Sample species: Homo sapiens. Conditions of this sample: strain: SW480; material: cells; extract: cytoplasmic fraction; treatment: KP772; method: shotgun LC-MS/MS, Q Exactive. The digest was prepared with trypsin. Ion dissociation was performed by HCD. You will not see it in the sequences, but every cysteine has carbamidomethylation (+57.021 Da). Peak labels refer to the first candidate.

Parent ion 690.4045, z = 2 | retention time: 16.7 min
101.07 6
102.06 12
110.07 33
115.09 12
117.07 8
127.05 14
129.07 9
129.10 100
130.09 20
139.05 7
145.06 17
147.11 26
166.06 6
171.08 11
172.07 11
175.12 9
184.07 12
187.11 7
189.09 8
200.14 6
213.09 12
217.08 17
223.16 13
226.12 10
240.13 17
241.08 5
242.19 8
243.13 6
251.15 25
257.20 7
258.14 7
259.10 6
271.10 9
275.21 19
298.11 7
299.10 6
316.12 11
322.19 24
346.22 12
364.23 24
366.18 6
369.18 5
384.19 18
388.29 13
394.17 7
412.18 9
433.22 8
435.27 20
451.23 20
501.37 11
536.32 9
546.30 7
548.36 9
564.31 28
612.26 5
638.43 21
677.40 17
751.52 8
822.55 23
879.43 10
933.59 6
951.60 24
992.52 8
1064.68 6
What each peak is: 147.11 is y1, 275.21 is y2, 388.29 is y3, 501.37 is y4, 638.43 is y5, 751.52 is y6, 822.55 is y7, 951.60 is y8, 1064.68 is y9, 145.06 is b2, 316.12 is b4, 879.43 is b9, 992.52 is b10, 129.10 is y1-H2O, 130.09 is y1-NH3, 257.20 is y2-H2O, 933.59 is y8-H2O, 127.05 is b2-H2O, 184.07 is b3-H2O, 298.11 is b4-H2O, 299.10 is b4-NH3, 412.18 is b5-NH3, 612.26 is b7-NH3, 117.07 is a2, 259.10 is SGN internal, 322.19 is AIH internal, 364.23 is IHI internal, 435.27 is AIHI internal, 451.23 is EAIH internal, 102.06 is Imm-E, 110.07 is Imm-H
Peptide: GSGNLEAIHIIKK
Certainty: 99%
PTMs: none | Chemical formula: C61H106N18O18 | Mass error: +0.9 ppm | Share of listed intensity explained: 60% | Bonds covered: 10 of 12 | Organism: Homo sapiens